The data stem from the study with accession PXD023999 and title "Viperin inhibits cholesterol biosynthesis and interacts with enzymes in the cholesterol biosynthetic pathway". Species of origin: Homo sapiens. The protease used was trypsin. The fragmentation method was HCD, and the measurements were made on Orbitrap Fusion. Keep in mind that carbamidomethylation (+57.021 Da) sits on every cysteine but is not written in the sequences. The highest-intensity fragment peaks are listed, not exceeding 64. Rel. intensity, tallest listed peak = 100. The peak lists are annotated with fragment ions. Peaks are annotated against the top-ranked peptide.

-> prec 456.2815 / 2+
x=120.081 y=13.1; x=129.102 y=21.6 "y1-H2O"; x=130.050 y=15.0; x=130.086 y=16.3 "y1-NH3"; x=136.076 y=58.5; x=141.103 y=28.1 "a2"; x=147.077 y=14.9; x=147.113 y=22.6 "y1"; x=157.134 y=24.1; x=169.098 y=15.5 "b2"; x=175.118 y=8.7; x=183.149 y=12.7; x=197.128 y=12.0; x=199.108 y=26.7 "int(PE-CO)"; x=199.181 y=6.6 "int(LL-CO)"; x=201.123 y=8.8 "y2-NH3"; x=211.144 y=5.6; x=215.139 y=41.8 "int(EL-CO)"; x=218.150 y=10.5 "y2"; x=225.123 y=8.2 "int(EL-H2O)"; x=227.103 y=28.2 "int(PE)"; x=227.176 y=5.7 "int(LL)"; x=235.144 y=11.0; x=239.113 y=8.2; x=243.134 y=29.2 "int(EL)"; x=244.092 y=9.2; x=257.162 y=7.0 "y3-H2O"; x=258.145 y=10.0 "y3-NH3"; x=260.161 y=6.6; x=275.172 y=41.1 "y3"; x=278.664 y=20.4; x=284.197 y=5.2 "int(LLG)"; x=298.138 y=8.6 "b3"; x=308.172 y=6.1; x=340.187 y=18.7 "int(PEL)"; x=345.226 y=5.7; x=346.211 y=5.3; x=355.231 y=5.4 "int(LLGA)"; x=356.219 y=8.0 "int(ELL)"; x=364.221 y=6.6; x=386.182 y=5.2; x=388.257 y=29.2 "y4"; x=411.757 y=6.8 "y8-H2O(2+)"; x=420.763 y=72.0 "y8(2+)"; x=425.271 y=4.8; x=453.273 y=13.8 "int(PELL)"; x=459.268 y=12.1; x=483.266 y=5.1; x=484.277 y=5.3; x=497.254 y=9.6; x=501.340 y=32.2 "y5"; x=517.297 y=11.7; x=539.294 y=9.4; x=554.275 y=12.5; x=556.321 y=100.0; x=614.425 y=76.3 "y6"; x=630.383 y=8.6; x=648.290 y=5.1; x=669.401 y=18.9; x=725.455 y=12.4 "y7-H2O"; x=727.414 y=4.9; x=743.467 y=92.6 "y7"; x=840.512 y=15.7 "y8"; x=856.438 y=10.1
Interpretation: APELLLGAK
Estimated probability: 99%
Calculated monoisotopic mass: 910.5488 Da | Error: -0.4 ppm | Matched intensity: 61% | Bonds covered: 8 of 8 | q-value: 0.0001 | Neutral mass: 910.548 Da